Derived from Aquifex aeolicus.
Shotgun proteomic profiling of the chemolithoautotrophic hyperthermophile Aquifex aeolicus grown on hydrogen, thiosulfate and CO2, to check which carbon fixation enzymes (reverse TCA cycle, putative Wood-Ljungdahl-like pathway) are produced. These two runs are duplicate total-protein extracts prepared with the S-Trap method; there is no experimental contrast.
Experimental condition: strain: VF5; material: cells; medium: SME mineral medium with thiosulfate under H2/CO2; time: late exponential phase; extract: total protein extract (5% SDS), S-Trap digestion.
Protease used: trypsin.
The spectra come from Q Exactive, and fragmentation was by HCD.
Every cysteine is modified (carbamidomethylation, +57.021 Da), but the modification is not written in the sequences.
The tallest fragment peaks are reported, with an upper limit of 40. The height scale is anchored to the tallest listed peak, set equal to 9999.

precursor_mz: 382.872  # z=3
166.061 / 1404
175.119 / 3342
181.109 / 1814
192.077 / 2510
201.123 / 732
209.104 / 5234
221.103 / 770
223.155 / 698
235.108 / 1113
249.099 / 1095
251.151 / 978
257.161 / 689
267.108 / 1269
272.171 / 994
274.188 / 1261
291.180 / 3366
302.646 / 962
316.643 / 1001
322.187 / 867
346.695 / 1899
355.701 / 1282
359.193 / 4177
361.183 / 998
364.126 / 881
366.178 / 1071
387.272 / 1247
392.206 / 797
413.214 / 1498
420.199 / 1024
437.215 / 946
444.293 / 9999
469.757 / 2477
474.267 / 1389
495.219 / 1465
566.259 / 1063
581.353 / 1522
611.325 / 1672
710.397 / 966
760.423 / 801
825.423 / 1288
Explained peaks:
m/z 444.293: y4+
m/z 209.104: b2+
m/z 359.193: y9+++
m/z 291.180: y5++
m/z 175.119: y1+
m/z 469.757: y8++
m/z 346.695: y6-H2O++
m/z 181.109: a2+
m/z 581.353: y5+
m/z 413.214: y7++
m/z 495.219: int. HLDE
m/z 825.423: y7+
m/z 355.701: y6++
m/z 267.108: int. EH
m/z 274.188: y2+
m/z 387.272: y3+
m/z 249.099: int. EH-H2O
m/z 366.178: int. HLD
m/z 566.259: b5+
m/z 251.151: int. HL
m/z 710.397: y6+
m/z 437.215: b4+
m/z 322.187: b3+
m/z 223.155: int. HL-CO
m/z 257.161: y2-NH3+
Proposed peptide: AHLDEHGIVR
Conf.: 0.99
Formula: C49H79N17O15
Monoisotopic mass: 1145.5942 Da
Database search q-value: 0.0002
Taxon: Aquifex aeolicus
Order taken from the database: none